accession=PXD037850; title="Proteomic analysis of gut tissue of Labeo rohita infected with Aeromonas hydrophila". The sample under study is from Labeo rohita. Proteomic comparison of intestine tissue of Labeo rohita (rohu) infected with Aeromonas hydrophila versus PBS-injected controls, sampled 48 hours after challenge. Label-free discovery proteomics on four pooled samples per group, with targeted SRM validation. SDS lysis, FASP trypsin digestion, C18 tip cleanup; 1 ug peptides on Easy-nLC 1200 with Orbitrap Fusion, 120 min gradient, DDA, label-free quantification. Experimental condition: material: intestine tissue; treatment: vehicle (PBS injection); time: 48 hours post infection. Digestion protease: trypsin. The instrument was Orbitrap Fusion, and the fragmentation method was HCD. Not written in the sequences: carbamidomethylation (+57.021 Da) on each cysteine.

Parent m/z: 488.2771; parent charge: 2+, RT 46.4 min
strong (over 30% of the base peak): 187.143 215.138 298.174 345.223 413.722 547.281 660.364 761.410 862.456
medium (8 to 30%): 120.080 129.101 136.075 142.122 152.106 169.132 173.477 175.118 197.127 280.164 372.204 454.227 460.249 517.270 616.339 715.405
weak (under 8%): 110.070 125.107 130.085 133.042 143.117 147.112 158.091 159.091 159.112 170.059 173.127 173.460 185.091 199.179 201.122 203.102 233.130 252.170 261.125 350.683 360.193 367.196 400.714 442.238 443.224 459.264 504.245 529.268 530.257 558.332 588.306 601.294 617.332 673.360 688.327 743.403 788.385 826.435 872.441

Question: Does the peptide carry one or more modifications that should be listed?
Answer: Yes, report deamidation on N6.

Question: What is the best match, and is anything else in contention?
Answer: {"LTTLSN[+0.9840]GLR": "98%"}

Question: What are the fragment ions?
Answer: y7 (761.410), y5 (547.281), a2 (187.143), y3 (345.223), y6 (660.364), b2 (215.138), y8 (862.456), b3-H2O (298.174), y4 (460.249), b2-H2O (197.127), y1 (175.118), y7-H2O++ (372.204), y5-NH3 (530.257), y4-H2O (442.238), int(TT-H2O) (185.091), int(LS-CO) (173.127), y7-H2O (743.403), y1-NH3 (158.091), int(LS) (201.122), y5-H2O (529.268), y4-NH3 (443.224), int(TT) (203.102)

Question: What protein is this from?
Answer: Cytochrome b-c1 complex subunit mitochondrial (ROHU_021882, A0A498MT42), residues 48 to 56.

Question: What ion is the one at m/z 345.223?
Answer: At m/z 345.223 the ion is y3, which denotes the last 3 residues (GLR), charge 1+.

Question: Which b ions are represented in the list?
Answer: b2.